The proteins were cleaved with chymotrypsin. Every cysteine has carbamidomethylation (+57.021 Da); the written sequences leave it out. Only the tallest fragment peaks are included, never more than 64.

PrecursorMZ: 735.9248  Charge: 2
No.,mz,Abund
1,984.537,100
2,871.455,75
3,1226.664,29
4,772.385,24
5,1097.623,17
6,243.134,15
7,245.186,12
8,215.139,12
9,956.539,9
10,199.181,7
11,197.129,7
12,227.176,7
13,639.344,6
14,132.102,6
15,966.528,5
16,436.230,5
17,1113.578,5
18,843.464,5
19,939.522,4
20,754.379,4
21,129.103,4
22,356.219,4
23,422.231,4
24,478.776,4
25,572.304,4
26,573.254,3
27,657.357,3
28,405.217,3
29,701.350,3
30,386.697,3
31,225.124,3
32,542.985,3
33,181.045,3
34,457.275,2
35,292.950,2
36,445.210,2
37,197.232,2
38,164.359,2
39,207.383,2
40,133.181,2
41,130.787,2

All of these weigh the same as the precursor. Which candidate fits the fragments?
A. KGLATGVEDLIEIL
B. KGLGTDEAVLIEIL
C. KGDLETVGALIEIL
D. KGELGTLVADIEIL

Candidate B. Matched b and y ion counts: 7 for A, 12 for B, 7 for C and 5 for D.

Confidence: 0.99
Annotated peaks: [(984.537, "b(10)"), (871.455, "b(9)"), (1226.664, "b(12)"), (772.385, "b(8)"), (1097.623, "b(11)"), (243.134, "int. IE"), (245.186, "y(2)"), (215.139, "int. IE-CO"), (956.539, "a(10)"), (227.176, "y(2)-H2O"), (132.102, "y(1)"), (966.528, "b(10)-H2O"), (436.230, "b(9)²⁺"), (843.464, "a(9)"), (754.379, "b(8)-H2O"), (356.219, "y(3)-H2O"), (572.304, "b(6)"), (701.350, "b(7)"), (386.697, "b(8)²⁺"), (225.124, "int. IE-H2O"), (457.275, "b(5)")]